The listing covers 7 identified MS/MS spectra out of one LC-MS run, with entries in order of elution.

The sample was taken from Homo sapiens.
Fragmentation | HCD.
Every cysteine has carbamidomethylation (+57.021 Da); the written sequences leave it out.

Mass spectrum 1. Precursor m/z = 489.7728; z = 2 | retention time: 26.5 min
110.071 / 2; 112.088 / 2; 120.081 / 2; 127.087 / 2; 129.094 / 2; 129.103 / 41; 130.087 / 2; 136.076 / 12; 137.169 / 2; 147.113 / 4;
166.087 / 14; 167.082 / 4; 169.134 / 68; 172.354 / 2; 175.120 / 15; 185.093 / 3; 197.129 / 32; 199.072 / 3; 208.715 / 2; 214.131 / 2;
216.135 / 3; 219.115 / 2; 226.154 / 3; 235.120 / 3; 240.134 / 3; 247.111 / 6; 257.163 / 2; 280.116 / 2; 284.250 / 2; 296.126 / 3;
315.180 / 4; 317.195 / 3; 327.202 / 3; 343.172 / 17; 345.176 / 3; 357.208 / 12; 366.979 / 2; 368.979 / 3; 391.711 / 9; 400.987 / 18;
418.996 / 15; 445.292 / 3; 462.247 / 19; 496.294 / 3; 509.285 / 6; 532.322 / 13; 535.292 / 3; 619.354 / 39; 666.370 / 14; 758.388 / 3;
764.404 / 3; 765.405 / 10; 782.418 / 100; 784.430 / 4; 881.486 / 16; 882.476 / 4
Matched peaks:
y_1 175.120
y_3 317.195
y_4 445.292
y_5 532.322
y_6 619.354
y_7 782.418
y_7++ 391.711
y_8 881.486
b_2 197.129
y_7-H2O 764.404
a_2 169.134
int. SK 216.135
imm(R-NH3) 112.088
imm(Y) 136.076
Peptide: PVYSSKAAR
Probability: 99%
Source protein: Adenylosuccinate synthetase isozyme 2 (ADSS2, P30520)

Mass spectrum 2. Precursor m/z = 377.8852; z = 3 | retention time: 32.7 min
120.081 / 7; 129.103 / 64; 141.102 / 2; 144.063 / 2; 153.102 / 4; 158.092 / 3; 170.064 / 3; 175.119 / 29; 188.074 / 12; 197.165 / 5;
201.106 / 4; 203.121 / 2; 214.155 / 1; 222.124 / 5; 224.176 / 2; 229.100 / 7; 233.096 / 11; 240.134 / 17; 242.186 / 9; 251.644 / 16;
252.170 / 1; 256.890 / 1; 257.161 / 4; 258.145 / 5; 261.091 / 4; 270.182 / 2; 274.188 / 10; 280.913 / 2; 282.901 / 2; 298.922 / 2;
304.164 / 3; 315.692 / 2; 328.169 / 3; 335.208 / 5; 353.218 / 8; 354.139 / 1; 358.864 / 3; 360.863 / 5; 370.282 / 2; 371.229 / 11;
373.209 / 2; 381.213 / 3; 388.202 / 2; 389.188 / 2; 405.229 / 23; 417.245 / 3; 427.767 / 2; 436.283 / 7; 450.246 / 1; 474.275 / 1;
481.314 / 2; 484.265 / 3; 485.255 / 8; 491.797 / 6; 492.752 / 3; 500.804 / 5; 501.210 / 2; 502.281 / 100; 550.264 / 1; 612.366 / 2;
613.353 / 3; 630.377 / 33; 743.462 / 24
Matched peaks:
y_1 175.119
y_2 274.188
y_3 405.229
y_4 502.281
y_4++ 251.644
y_5 630.377
y_6 743.462
y_7++ 436.283
y_8++ 500.804
b_2 261.091
b_3 389.188
y_1-NH3 158.092
y_2-NH3 257.161
y_3-NH3 388.202
y_4-NH3 485.255
y_5-NH3 613.353
y_7-NH3++ 427.767
y_8-H2O++ 491.797
b_4-H2O 484.265
a_2 233.096
int. PM-CO 201.106
int. PM 229.100
int. EK-H2O 240.134
int. KI 242.186
int. EK 258.145
int. PMV 328.169
int. EKI-H2O 353.218
int. KIK 370.282
int. EKI 371.229
Peptide: MEKIKPMVR
Probability: 99%
Source protein: Adenylosuccinate synthetase isozyme 2 (ADSS2, P30520)

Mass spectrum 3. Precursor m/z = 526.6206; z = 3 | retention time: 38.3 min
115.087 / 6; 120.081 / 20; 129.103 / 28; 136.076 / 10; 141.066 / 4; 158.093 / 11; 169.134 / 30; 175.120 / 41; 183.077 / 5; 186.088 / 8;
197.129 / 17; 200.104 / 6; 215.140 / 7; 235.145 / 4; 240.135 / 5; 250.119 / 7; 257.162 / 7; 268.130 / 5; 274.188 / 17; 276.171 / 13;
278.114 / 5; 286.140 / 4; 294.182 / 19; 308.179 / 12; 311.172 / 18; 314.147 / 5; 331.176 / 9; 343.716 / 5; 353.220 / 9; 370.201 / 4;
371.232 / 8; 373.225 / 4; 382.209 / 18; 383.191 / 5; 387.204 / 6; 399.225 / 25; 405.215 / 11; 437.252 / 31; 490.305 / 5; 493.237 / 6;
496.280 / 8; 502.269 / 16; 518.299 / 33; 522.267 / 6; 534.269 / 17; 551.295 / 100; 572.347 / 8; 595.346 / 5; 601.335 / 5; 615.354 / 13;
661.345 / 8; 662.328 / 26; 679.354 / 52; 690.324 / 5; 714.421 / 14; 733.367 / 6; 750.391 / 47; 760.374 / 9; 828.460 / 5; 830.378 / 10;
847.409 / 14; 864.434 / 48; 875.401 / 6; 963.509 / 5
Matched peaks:
y_1 175.120
y_2 274.188
y_3 437.252
y_4 551.295
y_5 679.354
y_6 750.391
y_7 864.434
y_8 963.509
b_2 276.171
b_3 405.215
b_4 518.299
b_5 615.354
b_5++ 308.179
b_6 714.421
b_7 828.460
y_1-NH3 158.093
y_2-NH3 257.162
y_4-NH3 534.269
y_5-NH3 662.328
y_6-NH3 733.367
y_7-NH3 847.409
y_9-NH3++ 522.267
b_3-H2O 387.204
a_4 490.305
int. PV-CO 169.134
int. NA 186.088
int. PV 197.129
int. AQ 200.104
int. NY-CO 250.119
int. NY 278.114
int. PVN 311.172
int. NAQ 314.147
int. KEL-H2O 353.220
int. KEL 371.232
int. PVNA 382.209
imm(F) 120.081
imm(Y) 136.076
Peptide: FKELPVNAQNYVR
Probability: 99%
Source protein: Adenylosuccinate synthetase isozyme 2 (ADSS2, P30520)

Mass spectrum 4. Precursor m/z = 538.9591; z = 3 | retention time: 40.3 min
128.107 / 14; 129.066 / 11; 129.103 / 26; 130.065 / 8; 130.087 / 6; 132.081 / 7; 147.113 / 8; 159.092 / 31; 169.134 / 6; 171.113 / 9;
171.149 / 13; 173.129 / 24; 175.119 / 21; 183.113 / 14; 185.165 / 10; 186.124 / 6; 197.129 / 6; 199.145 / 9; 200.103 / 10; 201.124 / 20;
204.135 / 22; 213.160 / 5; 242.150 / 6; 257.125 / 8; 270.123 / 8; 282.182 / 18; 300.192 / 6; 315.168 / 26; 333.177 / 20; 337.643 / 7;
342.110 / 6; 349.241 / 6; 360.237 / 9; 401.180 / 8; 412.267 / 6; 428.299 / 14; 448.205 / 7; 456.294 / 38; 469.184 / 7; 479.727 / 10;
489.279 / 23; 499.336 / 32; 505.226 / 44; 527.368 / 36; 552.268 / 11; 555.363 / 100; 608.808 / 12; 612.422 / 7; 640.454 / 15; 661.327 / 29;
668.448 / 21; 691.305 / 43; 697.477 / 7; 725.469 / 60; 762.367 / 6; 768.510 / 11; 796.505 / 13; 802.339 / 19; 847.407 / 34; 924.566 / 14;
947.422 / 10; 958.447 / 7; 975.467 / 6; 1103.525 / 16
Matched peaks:
y_1 147.113
y_2 204.135
y_3 333.177
y_4 448.205
y_5 505.226
y_6 691.305
y_9 947.422
b_4 456.294
b_5 555.363
b_6 668.448
b_7 725.469
b_8 796.505
b_9 924.566
y_1-H2O 129.103
y_1-NH3 130.087
y_2-H2O 186.124
y_3-H2O 315.168
y_6-NH3++ 337.643
y_7-NH3 802.339
y_7-H2O++ 401.180
a_4 428.299
a_5 527.368
a_6 640.454
a_7 697.477
a_8 768.510
int. GA 129.066
int. LG 171.113
int. VV-CO 171.149
int. VT-CO 173.129
int. VT-H2O 183.113
int. VL-CO 185.165
int. VV 199.145
int. AQ 200.103
int. VT 201.124
int. VL 213.160
int. LGA 242.150
int. GAQ 257.125
int. VTV-H2O 282.182
int. VTV 300.192
imm(W) 159.092
Peptide: RVTVVLGAQWGDEGK
Probability: 99%

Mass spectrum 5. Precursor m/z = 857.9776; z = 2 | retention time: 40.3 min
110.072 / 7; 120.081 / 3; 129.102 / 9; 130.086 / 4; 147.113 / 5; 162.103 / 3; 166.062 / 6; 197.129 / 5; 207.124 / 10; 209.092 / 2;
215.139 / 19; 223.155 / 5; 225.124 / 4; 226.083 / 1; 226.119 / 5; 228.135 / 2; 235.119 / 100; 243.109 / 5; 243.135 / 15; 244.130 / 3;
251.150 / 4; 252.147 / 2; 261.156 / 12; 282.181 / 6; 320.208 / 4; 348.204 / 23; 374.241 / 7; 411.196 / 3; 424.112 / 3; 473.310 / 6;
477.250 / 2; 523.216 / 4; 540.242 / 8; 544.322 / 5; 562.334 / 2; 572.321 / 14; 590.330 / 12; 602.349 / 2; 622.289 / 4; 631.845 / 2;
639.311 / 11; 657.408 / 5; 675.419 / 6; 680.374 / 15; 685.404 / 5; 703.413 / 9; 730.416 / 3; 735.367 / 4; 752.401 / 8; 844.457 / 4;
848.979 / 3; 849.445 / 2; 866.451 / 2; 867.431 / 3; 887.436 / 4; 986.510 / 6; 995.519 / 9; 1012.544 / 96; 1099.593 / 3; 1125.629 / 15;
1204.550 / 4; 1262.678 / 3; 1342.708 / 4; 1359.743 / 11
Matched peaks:
y_1 147.113
y_2 261.156
y_3 374.241
y_4 473.310
y_5 602.349
y_6 730.416
y_7 844.457
y_9 1012.544
y_10 1125.629
y_11 1262.678
y_11++ 631.845
y_12 1359.743
y_12++ 680.374
b_2 243.135
b_5 590.330
b_6 703.413
y_1-H2O 129.102
y_1-NH3 130.086
y_2-NH3 244.130
y_9-NH3 995.519
y_12-NH3 1342.708
b_2-H2O 225.124
b_5-H2O 572.321
b_6-H2O 685.404
a_2 215.139
a_5 562.334
a_6 675.419
p-H2O++ 848.979
int. PH-CO 207.124
int. HI-CO 223.155
int. LN 228.135
int. PH 235.119
int. NQ 243.109
int. HI 251.150
int. IPA 282.181
int. IPH 348.204
int. PANQE 540.242
int. PANQEV 639.311
imm(H) 110.072
Peptide: EIIPHIPANQEVLNK
Probability: 99%
Source protein: Adenylosuccinate synthetase isozyme 2 (ADSS2, P30520)

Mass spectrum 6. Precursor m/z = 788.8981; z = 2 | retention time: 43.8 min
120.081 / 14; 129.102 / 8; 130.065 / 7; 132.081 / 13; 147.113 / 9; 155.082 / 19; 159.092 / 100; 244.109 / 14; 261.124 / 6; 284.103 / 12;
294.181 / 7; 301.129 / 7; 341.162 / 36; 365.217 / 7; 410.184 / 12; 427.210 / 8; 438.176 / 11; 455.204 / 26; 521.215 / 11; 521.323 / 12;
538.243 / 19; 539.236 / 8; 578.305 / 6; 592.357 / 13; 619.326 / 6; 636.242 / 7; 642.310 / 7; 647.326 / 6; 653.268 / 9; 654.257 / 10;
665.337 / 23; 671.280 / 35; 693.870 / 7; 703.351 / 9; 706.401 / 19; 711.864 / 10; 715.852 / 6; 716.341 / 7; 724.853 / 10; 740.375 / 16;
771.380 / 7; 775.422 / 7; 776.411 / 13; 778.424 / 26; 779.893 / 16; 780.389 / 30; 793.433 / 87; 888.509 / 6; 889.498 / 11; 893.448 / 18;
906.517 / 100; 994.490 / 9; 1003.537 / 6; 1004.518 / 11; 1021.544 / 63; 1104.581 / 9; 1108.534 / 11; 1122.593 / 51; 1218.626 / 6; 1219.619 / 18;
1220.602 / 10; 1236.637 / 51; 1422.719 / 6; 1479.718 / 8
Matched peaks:
y_1 147.113
y_2 294.181
y_3 365.217
y_4 521.323
y_5 592.357
y_6 706.401
y_7 793.433
y_8 906.517
y_9 1021.544
y_10 1122.593
y_11 1236.637
y_12 1422.719
y_12++ 711.864
y_13++ 740.375
b_2 155.082
b_3 341.162
b_4 455.204
b_6 671.280
b_12++ 642.310
b_13++ 715.852
y_1-H2O 129.102
y_7-H2O 775.422
y_7-NH3 776.411
y_8-H2O 888.509
y_8-NH3 889.498
y_9-H2O 1003.537
y_9-NH3 1004.518
y_10-H2O 1104.581
y_11-H2O 1218.626
y_11-NH3 1219.619
y_12-NH3++ 703.351
b_4-NH3 438.176
b_5-H2O 538.243
b_6-H2O 653.268
b_6-NH3 654.257
a_4 427.210
p-H2O++ 779.893
p-NH3++ 780.389
int. GW 244.109
int. WN 301.129
imm(F) 120.081
imm(W) 159.092
Peptide: PGWNTDISNARAFK
Probability: 99%
Source protein: Adenylosuccinate synthetase isozyme 2 (ADSS2, P30520)

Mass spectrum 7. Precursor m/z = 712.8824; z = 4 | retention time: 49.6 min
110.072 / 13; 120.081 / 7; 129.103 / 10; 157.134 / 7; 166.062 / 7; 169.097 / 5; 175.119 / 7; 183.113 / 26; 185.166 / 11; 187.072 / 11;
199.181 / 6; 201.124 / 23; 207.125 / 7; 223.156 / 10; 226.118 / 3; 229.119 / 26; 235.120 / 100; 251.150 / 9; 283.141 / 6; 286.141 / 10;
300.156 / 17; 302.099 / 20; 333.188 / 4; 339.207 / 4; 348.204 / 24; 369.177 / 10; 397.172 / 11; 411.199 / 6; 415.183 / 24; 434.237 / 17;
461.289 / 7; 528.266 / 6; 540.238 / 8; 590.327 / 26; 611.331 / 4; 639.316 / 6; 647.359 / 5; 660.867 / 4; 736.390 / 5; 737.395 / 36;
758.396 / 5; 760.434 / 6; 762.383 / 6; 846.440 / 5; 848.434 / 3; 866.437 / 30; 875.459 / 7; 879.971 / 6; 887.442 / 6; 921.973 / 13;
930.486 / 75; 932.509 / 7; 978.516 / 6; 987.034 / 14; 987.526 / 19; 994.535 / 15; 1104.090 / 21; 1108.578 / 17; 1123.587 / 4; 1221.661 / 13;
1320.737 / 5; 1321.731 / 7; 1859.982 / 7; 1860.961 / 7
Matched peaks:
y_8 994.535
y_9 1108.578
y_10 1221.661
y_10++ 611.331
y_11 1320.737
y_11++ 660.867
y_14++ 846.440
y_16 1859.982
y_16++ 930.486
y_17++ 987.034
y_19++ 1104.090
y_19+++ 736.390
b_2 229.119
b_3 286.141
b_4 415.183
b_5 528.266
b_8 875.459
b_20+++ 737.395
y_7-H2O 848.434
y_16-NH3++ 921.973
y_17-NH3++ 978.516
b_4-H2O 397.172
a_2 201.124
int. PA 169.097
int. GE 187.072
int. PH-CO 207.125
int. HI-CO 223.156
int. PH 235.120
int. HI 251.150
int. GEI 300.156
int. DGE 302.099
int. IPH 348.204
int. PANQ 411.199
int. PANQE 540.238
imm(H) 110.072
y_11 iso1 1321.731
Peptide: LDGEIIPHIPANQEVLNKVEVQYKT with an M+1 precursor
Probability: 85%
Source protein: Adenylosuccinate synthetase isozyme 2 (ADSS2, P30520)